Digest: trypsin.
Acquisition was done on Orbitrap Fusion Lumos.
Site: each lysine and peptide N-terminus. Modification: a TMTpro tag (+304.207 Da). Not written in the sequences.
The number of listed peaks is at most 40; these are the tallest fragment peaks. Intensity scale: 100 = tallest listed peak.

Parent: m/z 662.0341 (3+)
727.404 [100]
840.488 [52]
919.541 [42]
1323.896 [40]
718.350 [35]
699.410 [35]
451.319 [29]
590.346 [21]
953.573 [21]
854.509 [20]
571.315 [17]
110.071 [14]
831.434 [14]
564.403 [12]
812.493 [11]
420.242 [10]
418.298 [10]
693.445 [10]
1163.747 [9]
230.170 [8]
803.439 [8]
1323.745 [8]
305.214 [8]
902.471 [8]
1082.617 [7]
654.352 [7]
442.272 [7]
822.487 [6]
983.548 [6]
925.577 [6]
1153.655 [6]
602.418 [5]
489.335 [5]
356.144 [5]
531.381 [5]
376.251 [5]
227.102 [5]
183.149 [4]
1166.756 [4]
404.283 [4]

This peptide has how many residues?
14 residues.

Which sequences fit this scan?
HEM[Oxidation]LAVEPINELLR 99%

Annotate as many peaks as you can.
854.509	y7
983.548	y8
1082.617	y9
1153.655	y10
442.272	b1
571.315	b2
718.350	b3
831.434	b4
902.471	b5
654.352	b3-CH4SO
803.439	a4
110.071	imm. H
305.214	intact tag